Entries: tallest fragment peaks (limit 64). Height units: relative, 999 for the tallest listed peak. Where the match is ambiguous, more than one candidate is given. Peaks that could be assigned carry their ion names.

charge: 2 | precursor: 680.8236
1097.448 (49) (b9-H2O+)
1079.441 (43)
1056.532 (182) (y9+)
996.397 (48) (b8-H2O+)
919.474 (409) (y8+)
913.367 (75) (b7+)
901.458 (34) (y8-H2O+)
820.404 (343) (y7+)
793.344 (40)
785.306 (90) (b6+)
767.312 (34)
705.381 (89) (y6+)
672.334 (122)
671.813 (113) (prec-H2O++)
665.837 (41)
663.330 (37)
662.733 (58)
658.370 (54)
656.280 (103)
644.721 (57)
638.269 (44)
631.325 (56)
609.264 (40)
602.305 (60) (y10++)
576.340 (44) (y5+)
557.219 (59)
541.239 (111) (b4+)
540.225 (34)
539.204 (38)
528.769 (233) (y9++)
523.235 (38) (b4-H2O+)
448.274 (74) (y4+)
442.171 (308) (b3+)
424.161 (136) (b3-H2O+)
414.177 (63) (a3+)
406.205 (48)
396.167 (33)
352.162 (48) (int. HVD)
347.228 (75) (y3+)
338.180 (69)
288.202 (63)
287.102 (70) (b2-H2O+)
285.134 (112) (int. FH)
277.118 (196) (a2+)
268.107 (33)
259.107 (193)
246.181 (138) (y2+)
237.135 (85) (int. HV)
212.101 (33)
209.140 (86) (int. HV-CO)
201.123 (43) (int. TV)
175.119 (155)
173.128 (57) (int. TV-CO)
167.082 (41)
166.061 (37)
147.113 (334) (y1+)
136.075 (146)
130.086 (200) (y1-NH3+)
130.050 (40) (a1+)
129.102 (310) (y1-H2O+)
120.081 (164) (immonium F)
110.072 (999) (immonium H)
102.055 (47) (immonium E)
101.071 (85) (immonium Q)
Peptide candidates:
#1 [+42.0106]-DFHVDEQTTVK (85%)
PTMs: acetylation on the N-terminus; Molecular formula: C59H89N15O22; Mass error: +1.5 ppm; Intensity explained: 77%; Backbone bonds with an ion: 10 of 10; Order taken from the database: none

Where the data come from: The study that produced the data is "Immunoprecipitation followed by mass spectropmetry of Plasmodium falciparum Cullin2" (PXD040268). Species of origin: Plasmodium falciparum 3D7. The study identifies interaction partners of Plasmodium falciparum Cullin-2 by anti-HA immunoprecipitation and mass spectrometry. Parasites expressing HA-tagged Cullin-2 (cDDHA knock-in, kept on trimethoprim) were compared with wild-type parasite control immunoprecipitates in three experiments. Saponin-isolated parasites lysed in NP-40 buffer, anti-HA immunoprecipitation with protein A/G beads, SDS elution, in-gel stacking, trypsin digestion; LC-MS/MS on Q Exactive HF with HCD fragmentation. Sample details: material: asexual blood-stage parasites (saponin-isolated); genotype: PfCullin-2-cDDHA knock-in (HA-tagged); treatment: bait PfCullin-2-HA; extract: anti-HA immunoprecipitate. Peptides were generated by digestion with trypsin. Instrument and fragmentation method: Q Exactive HF, HCD.